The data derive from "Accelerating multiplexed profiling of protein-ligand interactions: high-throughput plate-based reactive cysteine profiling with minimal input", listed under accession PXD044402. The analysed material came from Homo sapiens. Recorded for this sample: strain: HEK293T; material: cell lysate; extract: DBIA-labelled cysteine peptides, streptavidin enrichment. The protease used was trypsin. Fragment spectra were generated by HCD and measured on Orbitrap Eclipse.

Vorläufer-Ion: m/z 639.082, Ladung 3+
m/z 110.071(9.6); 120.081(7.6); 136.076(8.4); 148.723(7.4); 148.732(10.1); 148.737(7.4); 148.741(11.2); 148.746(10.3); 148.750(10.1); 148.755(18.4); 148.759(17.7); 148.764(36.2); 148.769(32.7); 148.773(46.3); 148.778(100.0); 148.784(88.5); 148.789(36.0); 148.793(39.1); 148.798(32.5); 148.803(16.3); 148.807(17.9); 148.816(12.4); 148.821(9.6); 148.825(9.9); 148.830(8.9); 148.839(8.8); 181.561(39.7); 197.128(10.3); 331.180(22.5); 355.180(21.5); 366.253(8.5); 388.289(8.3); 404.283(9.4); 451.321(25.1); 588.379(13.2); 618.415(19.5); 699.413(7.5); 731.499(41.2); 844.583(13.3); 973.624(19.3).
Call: (tmtpro)-VTLILELLQHK(tmtpro) [near certain, 99%]
Elemental formula: C77[13C]14H157N17[15N]4O22
Theoretical neutral mass: 1914.2163 Da
Cleavages seen: 7 of 10
Organism: Homo sapiens
Neutral mass: 1914.224 Da
Ion assignments: Imm-H at 110.071; b1 at 404.283; y1 at 451.321; y2 at 588.379; b3 at 618.415; y3-NH3 at 699.413; b4 at 731.499; b5 at 844.583; b6 at 973.624